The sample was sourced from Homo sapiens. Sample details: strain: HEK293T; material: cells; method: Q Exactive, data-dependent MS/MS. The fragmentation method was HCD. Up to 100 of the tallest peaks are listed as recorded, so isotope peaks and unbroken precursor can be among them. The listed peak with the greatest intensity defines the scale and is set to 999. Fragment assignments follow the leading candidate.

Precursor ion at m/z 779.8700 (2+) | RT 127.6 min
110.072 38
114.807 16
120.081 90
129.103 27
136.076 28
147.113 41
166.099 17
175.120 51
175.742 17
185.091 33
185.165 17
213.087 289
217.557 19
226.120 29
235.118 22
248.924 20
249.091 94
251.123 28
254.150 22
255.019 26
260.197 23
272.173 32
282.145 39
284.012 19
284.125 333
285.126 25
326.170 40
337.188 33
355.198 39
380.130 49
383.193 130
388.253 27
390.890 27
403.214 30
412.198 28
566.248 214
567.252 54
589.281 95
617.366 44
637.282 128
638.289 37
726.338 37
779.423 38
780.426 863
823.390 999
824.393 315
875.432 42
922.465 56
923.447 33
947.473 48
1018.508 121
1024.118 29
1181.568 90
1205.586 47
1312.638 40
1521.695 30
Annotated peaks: 175.12 y1 +R, 272.17 y2 +P, 403.21 y3 +M, 589.28 y5 +GE, 726.34 y6 +H, 823.39 y7 +P, 412.20 y7^2+, 922.47 y8 +V, 1205.59 y11 +PDA, 566.25 b5, 637.28 b6 +A, 213.09 a2, 326.17 a3, 235.12 internal-PH, 284.13 internal-PDA, 383.19 internal-PDAV, 110.07 immonium H, 285.13 internal-PDA isotope, 567.25 b5 isotope, 638.29 b6 isotope, 824.39 y7 isotope
Top hit: (pyro)-QELPDAVPHGEMPR
How sure: 0.99
Elemental formula: C67H103N19O22S
Mass error: +0.6 ppm
Explained intensity: 58%
Cleavages seen: 9 of 13
Species: Homo sapiens
Measured neutral mass: 1557.725 Da
Residues the ladder does not order: Q1-L3, P4-D5, G10-E11